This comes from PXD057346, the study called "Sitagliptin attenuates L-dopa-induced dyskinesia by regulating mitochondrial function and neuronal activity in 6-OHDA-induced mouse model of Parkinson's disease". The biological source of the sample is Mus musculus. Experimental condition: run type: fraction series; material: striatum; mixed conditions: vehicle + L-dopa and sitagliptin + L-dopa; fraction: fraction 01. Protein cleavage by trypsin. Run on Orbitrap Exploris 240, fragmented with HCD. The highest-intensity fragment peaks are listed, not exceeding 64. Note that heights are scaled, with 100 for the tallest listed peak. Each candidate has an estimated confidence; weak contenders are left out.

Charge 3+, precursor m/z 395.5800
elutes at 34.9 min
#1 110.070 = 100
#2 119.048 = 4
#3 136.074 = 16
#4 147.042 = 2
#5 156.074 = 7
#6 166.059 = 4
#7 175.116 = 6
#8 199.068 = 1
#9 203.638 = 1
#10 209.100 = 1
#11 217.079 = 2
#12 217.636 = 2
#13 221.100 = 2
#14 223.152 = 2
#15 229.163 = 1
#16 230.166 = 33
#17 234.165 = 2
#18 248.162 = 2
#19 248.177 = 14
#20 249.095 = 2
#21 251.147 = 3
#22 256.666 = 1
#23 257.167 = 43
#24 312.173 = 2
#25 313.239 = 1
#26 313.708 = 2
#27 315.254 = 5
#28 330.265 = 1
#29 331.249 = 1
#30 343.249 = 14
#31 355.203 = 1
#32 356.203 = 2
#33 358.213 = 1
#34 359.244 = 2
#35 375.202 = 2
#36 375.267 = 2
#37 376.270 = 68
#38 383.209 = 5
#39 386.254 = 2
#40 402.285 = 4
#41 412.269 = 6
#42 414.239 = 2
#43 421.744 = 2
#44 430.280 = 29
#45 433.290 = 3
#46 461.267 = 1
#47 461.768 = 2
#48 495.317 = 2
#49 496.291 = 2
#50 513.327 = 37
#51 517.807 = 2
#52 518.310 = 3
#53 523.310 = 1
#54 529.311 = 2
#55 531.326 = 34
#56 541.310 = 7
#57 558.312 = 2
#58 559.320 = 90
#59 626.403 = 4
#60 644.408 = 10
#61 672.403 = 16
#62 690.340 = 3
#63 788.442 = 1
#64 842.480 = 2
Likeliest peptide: LFNAIIHK[TMT6plex], 75%; else another sequence or form, 25%
Fragment ions:
#1 110.070 = 100 <imm H>
#2 119.048 = 4 <unassigned>
#3 136.074 = 16 <unassigned>
#4 147.042 = 2 <unassigned>
#5 156.074 = 7 <unassigned>
#6 166.059 = 4 <unassigned>
#7 175.116 = 6 <unassigned>
#8 199.068 = 1 <unassigned>
#9 203.638 = 1 <unassigned>
#10 209.100 = 1 <unassigned>
#11 217.079 = 2 <unassigned>
#12 217.636 = 2 <unassigned>
#13 221.100 = 2 <unassigned>
#14 223.152 = 2 <int(IH-CO)>
#15 229.163 = 1 <unassigned>
#16 230.166 = 33 <tag ion>
#17 234.165 = 2 <unassigned>
#18 248.162 = 2 <unassigned>
#19 248.177 = 14 <unassigned>
#20 249.095 = 2 <unassigned>
#21 251.147 = 3 <int(IH)>
#22 256.666 = 1 <unassigned>
#23 257.167 = 43 <y2^2+>
#24 312.173 = 2 <unassigned>
#25 313.239 = 1 <unassigned>
#26 313.708 = 2 <y3^2+>
#27 315.254 = 5 <unassigned>
#28 330.265 = 1 <unassigned>
#29 331.249 = 1 <unassigned>
#30 343.249 = 14 <unassigned>
#31 355.203 = 1 <unassigned>
#32 356.203 = 2 <unassigned>
#33 358.213 = 1 <unassigned>
#34 359.244 = 2 <y1-NH3>
#35 375.202 = 2 <unassigned>
#36 375.267 = 2 <unassigned>
#37 376.270 = 68 <y1>
#38 383.209 = 5 <unassigned>
#39 386.254 = 2 <unassigned>
#40 402.285 = 4 <unassigned>
#41 412.269 = 6 <unassigned>
#42 414.239 = 2 <unassigned>
#43 421.744 = 2 <unassigned>
#44 430.280 = 29 <unassigned>
#45 433.290 = 3 <unassigned>
#46 461.267 = 1 <unassigned>
#47 461.768 = 2 <unassigned>
#48 495.317 = 2 <y2-H2O>
#49 496.291 = 2 <unassigned>
#50 513.327 = 37 <y2>
#51 517.807 = 2 <unassigned>
#52 518.310 = 3 <unassigned>
#53 523.310 = 1 <unassigned>
#54 529.311 = 2 <unassigned>
#55 531.326 = 34 <unassigned>
#56 541.310 = 7 <b5-H2O>
#57 558.312 = 2 <unassigned>
#58 559.320 = 90 <b5>
#59 626.403 = 4 <y3>
#60 644.408 = 10 <a6>
#61 672.403 = 16 <b6>
#62 690.340 = 3 <unassigned>
#63 788.442 = 1 <unassigned>
#64 842.480 = 2 <unassigned>